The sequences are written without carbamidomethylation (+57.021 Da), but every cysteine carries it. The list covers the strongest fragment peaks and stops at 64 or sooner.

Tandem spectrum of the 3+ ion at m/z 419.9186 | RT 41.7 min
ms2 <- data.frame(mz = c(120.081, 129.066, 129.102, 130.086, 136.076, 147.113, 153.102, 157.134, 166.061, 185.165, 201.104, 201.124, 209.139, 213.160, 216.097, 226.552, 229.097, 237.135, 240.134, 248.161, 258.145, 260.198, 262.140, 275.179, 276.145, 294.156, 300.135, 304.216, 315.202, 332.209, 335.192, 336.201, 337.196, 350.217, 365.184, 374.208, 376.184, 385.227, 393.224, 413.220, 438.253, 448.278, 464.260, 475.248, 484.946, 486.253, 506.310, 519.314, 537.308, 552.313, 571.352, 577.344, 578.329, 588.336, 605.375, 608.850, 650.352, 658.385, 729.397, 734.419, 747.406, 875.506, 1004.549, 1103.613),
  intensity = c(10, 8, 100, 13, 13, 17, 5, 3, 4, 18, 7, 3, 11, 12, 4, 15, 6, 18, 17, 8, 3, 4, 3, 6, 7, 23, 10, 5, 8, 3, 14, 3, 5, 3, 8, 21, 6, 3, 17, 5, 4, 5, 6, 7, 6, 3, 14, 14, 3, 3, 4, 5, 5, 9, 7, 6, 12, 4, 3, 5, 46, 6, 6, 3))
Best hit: LKTDIVLVNDK (90%)
Chemical formula: C56H100N14O18 | Calculated mass: 1256.7340 Da | Explained intensity: 25% | Bonds covered: 6 of 10 | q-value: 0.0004 | Precursor neutral mass: 1256.734 Da | Order not fixed by the main ion series: L1-I5
Ion assignments:
m/z 147.11: y1 +K
m/z 262.14: y2 +D
m/z 376.18: y3 +N
m/z 475.25: y4 +V
m/z 588.34: y5 +L
m/z 571.35: b5
m/z 129.10: y1-H2O
m/z 130.09: y1-NH3

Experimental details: The sample originates from Fervidobacterium pennivorans DSM 9078. The sample: strain: DSM 9078; genome: CP003260. The peptides come from proteins digested with trypsin. Instrument for these spectra: Orbitrap Exploris 480.